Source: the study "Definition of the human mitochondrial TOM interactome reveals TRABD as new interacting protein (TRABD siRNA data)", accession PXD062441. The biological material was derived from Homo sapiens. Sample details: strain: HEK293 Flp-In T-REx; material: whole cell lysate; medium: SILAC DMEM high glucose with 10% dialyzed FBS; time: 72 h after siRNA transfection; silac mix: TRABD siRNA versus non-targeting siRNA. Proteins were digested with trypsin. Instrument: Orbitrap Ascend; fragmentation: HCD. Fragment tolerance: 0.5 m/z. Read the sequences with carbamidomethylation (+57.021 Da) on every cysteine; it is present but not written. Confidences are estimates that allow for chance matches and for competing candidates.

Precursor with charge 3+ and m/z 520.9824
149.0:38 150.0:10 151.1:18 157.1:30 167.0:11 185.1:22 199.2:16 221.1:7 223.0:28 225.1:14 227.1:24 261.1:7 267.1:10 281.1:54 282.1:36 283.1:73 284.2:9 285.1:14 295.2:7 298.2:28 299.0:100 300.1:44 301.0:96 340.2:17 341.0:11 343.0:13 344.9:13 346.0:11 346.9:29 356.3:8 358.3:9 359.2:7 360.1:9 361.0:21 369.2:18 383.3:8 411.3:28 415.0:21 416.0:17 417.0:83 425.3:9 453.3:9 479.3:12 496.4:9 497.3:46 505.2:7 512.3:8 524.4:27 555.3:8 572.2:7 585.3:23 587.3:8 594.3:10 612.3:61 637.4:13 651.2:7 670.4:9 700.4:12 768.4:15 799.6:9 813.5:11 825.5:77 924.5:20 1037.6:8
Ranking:
  ALLLLLVGGVDQSPR[Label:13C(6)15N(4)] (99%)
Precursor error: -1.3 ppm | Bond coverage: 10 of 14 | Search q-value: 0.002 | Protein match: DNA replication licensing factor MCM7 (MCM7, P33993) | Location: 353-367 | Organism: Homo sapiens | Residues whose order the peaks leave open: A1-L3, S13-R15
Identified fragments: 157.1 is a2 | 185.1 is y1 or b2 | 298.2 is b3 | 356.3 is y6++ | 369.2 is y3 | 383.3 is a4 | 411.3 is b4 | 417.0 is b9-H2O++ | 496.4 is a5 | 497.3 is y4 | 524.4 is b5 | 594.3 is y5-H2O | 612.3 is y5 | 637.4 is b6 | 768.4 is y7 | 825.5 is y8 | 924.5 is y9 | 1037.6 is y10